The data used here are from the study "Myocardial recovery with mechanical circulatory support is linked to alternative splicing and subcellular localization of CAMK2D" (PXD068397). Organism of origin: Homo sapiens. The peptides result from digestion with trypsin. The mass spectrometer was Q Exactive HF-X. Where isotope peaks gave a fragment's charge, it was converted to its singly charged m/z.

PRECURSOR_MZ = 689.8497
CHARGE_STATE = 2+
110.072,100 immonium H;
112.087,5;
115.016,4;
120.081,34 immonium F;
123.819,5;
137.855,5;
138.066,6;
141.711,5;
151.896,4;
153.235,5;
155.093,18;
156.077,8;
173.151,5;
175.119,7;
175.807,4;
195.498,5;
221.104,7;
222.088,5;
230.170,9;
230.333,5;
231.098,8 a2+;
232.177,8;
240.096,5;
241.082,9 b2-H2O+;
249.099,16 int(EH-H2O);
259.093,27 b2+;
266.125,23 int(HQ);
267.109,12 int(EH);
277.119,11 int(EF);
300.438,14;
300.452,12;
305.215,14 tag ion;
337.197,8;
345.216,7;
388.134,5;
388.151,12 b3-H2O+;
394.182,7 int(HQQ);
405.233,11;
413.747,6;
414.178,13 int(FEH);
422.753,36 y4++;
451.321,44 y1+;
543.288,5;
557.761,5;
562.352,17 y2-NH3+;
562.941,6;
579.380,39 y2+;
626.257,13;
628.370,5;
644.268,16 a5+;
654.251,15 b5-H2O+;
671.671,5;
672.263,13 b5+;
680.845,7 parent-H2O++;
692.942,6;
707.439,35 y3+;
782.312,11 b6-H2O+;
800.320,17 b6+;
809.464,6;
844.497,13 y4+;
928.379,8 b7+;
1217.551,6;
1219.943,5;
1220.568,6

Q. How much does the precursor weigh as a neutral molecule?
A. With 1.00728 as the proton mass, (m/z − 1.00728) × 2 = 1377.685 Da.

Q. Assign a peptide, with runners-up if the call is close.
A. EEFEHQQK[TMTpro]
Reliability: near certain

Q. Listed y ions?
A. y1, y2, y3 and y4.

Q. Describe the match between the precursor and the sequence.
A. Calculated m/z: 689.8497; error: -0.1 ppm.

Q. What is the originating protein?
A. Heat shock cognate 71 kDa protein (HSPA8, P11142), residues 590 to 597.